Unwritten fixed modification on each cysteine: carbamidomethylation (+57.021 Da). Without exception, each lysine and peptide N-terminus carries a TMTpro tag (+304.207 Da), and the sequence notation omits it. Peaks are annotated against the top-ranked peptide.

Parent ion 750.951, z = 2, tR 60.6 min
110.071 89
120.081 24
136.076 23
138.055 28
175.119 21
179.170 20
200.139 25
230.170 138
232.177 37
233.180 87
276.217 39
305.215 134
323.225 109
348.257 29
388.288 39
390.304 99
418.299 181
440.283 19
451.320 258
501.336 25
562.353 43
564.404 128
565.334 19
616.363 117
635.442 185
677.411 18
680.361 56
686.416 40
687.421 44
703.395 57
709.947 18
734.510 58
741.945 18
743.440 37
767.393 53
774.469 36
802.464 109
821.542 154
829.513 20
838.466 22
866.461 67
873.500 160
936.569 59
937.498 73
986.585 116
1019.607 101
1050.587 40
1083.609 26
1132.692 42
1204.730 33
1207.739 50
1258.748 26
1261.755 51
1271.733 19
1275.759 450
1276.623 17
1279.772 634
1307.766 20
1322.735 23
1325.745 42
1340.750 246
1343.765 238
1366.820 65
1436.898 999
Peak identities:
451.32: y1+ +K
564.40: y2+ +L
635.44: y3+ +A
734.51: y4+ +V
821.54: y5+ +S
936.57: y6+ +D
1083.61: y7+ +M[+15.9949]
418.30: b1+ +L
565.33: b2+ +M[+15.9949]
680.36: b3+ +D
767.39: b4+ +S
866.46: b5+ +V
937.50: b6+ +A
1050.59: b7+ +L
1019.61: y7-CH4SO+
501.34: b2-CH4SO+
616.36: b3-CH4SO+
703.40: b4-CH4SO+
802.46: b5-CH4SO+
873.50: b6-CH4SO+
986.59: b7-CH4SO+
390.30: a1+
838.47: a5+
741.95: precursor-H2O++
305.22: intact tag
Top hit: LM[+15.9949]DSVALK, 99%
Modified residues: oxidation on M2
Elemental formula: C54[13C]14H119N11[15N]4O19S
Intensity explained: 37%
Backbone bonds with an ion: 7 of 7
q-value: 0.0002
Order not shown by the fragments: none

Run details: Species of origin: Rattus norvegicus. Conditions of this sample: material: hippocampus; time: aged (70 weeks old at start); tmt mix: ethanol gavage and water gavage rats; fraction: 7. Digestion of the proteins employed trypsin. Instrument | Q Exactive HF.